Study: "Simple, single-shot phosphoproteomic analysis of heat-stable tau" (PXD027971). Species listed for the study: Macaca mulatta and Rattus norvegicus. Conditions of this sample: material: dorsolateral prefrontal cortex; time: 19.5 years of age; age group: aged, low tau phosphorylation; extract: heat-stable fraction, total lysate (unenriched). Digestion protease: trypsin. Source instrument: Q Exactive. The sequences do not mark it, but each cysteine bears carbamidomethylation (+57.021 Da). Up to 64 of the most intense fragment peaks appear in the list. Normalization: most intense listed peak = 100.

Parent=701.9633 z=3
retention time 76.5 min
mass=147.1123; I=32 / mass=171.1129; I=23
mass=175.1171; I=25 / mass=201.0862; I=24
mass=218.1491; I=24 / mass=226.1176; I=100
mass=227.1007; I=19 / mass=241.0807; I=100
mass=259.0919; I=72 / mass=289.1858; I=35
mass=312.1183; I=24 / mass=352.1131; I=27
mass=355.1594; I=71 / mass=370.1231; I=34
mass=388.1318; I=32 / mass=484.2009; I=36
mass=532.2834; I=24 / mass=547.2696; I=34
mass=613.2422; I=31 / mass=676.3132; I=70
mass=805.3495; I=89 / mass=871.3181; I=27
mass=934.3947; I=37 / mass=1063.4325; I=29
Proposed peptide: GLPQEEEEEEEEEEEAAK
Certainty: 99%
Other contenders: none close
Chemical formula: C85H130N20O42
Calculated monoisotopic mass: 2102.8651 Da
Error: +1.4 ppm
Share of listed intensity explained: 57%
Backbone bonds with an ion: 9 of 17
Observed mass: 2102.868 Da
Residues the ladder does not order: G1-L2, P3-E9
Labelled peaks: 147.1123 is y1; 218.1491 is y2; 289.1858 is y3; 547.2696 is y5; 676.3132 is y6; 805.3495 is y7; 934.3947 is y8; 1063.4325 is y9; 171.1129 is b2; 355.1594 is int. PQE; 370.1231 is int. EEE-H2O; 388.1318 is int. EEE; 484.2009 is int. PQEE; 613.2422 is int. PQEEE